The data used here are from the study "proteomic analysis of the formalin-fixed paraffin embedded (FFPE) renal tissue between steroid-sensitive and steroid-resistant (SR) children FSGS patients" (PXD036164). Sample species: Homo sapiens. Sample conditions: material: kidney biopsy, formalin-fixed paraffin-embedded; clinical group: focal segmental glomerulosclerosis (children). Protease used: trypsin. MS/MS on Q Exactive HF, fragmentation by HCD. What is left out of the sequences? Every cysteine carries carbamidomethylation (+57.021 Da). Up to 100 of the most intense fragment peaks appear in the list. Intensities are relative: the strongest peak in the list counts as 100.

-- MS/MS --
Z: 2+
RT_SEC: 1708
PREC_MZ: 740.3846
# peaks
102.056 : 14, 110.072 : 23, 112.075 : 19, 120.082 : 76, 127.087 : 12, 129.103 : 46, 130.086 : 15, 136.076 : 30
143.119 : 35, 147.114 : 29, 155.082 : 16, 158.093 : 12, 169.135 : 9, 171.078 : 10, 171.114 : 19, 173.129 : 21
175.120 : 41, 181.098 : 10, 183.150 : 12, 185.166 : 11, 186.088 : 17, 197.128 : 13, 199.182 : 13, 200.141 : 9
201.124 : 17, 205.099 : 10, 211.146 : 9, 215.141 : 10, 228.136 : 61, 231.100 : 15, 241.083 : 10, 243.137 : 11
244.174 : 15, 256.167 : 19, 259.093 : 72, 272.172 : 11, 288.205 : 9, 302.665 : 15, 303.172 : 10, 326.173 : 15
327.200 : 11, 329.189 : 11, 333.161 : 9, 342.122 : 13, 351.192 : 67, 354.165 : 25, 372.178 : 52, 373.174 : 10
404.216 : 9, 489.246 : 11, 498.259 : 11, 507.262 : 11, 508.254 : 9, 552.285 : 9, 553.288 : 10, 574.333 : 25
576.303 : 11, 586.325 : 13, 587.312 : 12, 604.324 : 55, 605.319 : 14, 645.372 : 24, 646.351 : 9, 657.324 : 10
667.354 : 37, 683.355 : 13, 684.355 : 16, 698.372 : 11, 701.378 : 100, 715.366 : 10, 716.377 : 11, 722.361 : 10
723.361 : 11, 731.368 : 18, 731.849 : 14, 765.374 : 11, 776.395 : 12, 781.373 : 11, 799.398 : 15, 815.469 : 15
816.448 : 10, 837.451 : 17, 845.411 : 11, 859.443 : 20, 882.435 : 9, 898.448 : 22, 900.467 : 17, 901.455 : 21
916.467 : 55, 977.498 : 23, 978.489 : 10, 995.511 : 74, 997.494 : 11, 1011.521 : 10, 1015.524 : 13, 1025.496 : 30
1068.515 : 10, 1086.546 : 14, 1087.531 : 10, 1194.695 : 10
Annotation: -
Plausible peptides: no confident match
Observed mass: 1478.755 Da